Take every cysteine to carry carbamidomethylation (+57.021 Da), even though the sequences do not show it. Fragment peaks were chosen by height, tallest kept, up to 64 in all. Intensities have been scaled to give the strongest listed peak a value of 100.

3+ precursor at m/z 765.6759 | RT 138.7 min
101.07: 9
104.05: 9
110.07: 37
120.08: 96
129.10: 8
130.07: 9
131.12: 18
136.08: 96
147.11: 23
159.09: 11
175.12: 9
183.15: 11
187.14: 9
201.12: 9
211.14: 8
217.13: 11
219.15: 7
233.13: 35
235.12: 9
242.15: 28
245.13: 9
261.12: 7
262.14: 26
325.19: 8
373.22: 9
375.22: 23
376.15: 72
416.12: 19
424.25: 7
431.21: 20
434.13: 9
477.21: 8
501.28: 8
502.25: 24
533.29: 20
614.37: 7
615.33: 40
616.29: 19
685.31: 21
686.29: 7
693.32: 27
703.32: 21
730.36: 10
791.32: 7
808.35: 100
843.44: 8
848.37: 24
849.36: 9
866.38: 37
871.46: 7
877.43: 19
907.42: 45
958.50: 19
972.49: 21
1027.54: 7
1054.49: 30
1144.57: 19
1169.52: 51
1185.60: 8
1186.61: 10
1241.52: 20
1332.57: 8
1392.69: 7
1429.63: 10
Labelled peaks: 120.08 imm(F), 129.10 y1-H2O+, 136.08 imm(Y), 147.11 y1+, 159.09 imm(W), 217.13 a2+, 233.13 int YP-CO, 245.13 b2+, 261.12 int YP, 262.14 y2+, 375.22 y3+, 376.15 int PYD, 431.21 b3+, 434.13 int DCSA, 502.25 b4+, 533.29 y5+, 616.29 b5+, 685.31 b6-H2O+, 686.29 b6-NH3+, 693.32 y6+, 703.32 b6+, 791.32 y7-NH3+, 808.35 y7+, 848.37 b7-H2O+, 849.36 b7-NH3+, 866.38 b7+, 907.42 y8+, 1054.49 y9+, 1169.52 y10+, 1241.52 b10+, 1332.57 y11+, 1429.63 y12+
Suggested sequence: PFWANSYPYDFVDCSAIDK (prob. 0.99)
Modified residues: only the fixed ones | Elemental formula: C107H143N23O32S | Calculated monoisotopic mass: 2293.9990 Da | Explained intensity: 69% | Source protein: Lactoperoxidase (LPO, P22079) | Position in protein: 683-701 | Organism: Homo sapiens | Measured neutral mass: 2294.006 Da | Order not shown by the fragments: P1-F2, S15-A16

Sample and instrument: The sample analysed here came from Homo sapiens. Conditions of this sample: material: stimulated saliva; extract: LysC and trypsin digest; method: nano-LC C18 reversed phase, Q Exactive HF, top12 DDA HCD. Peptide fragmentation: HCD.